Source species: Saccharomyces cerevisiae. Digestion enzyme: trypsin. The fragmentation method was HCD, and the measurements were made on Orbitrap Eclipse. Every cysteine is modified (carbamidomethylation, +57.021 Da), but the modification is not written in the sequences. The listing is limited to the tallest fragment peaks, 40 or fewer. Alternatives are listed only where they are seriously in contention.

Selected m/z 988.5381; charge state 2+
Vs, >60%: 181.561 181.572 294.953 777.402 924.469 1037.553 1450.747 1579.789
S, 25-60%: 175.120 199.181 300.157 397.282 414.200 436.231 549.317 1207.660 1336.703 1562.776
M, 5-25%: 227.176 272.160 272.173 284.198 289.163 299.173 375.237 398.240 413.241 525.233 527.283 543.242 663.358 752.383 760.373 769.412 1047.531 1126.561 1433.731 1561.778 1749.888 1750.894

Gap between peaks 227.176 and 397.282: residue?
Gap of 170.106 observed, consistent with residue mass 170.106 for lysine (K) with acetylation.

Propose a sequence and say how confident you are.
LLK[+42.0106]ENEK[+42.0106]LFNNLFNR, very likely

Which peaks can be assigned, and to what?
- 175.12: y1
- 199.18: a2
- 227.18: b2
- 272.16: internal K[+42.0106]E-CO
- 284.20: internal LK[+42.0106]
- 289.16: y2
- 300.16: internal K[+42.0106]E
- 397.28: b3
- 413.24: internal LK[+42.0106]E
- 414.20: internal K[+42.0106]EN
- 436.23: y3
- 527.28: internal LK[+42.0106]EN
- 543.24: internal K[+42.0106]ENE
- 549.32: y4
- 663.36: y5
- 752.38: b6-NH3
- 760.37: y6-NH3
- 769.41: b6
- 777.40: y6
- 924.47: y7
- 1037.55: y8
- 1207.66: y9
- 1336.70: y10
- 1433.73: y11-NH3
- 1450.75: y11
- 1561.78: y12-H2O
- 1562.78: y12-NH3
- 1579.79: y12
- 1749.89: y13
- 1750.89: y13 isotope

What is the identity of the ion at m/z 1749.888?
Identity of m/z 1749.888: y13 - the last 13 residues (KENEKLFNNLFNR), charge 1+.

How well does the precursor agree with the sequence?
Since the calculated m/z is 988.5336, the error works out to +4.5 ppm.

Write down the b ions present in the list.
b2, b3 and b6.

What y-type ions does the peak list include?
y1, y2, y3, y4, y5, y6, y7, y8, y9, y10, y11, y12 and y13.